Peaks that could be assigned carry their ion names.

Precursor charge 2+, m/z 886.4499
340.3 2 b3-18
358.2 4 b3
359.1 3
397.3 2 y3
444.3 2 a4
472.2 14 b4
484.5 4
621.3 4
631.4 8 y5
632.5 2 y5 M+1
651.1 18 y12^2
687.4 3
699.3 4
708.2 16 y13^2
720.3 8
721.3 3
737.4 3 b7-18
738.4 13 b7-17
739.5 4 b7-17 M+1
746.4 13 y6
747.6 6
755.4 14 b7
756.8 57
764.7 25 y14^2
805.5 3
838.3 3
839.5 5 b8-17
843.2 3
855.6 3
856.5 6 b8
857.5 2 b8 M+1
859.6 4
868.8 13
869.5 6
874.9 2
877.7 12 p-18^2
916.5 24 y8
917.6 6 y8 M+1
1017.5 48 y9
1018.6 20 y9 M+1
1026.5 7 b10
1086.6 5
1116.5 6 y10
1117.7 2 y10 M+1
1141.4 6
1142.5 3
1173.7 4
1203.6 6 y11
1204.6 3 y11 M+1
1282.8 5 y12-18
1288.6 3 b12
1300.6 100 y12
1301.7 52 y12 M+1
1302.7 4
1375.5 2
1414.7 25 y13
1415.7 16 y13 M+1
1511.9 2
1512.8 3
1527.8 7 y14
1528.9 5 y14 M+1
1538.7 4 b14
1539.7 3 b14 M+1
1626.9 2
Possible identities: {"MILNPSVTGLDFSYSK": "almost certain"}
Elemental formula: C80H126N18O25S; Intensity explained: 76%; Backbone bonds with an ion: 12 of 15; Protein's organism: Bacteroides thetaiotaomicron; Measured neutral mass: 1770.885 Da

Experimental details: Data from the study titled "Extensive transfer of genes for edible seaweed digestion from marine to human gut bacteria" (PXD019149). The material is from Bacteroides thetaiotaomicron. Cells harvested in mid-exponential phase; soluble proteome by sonication, then SDS-PAGE with 10 gel slices and trypsin digestion; nano-UPLC C18 reversed-phase on LTQ-Orbitrap. Sample details: strain: 3731. The protein sample was treated with trypsin for digestion. Fragmentation was carried out by CID, with LTQ Orbitrap Classic as the instrument. The fragment scans are low resolution (about ±0.5 m/z).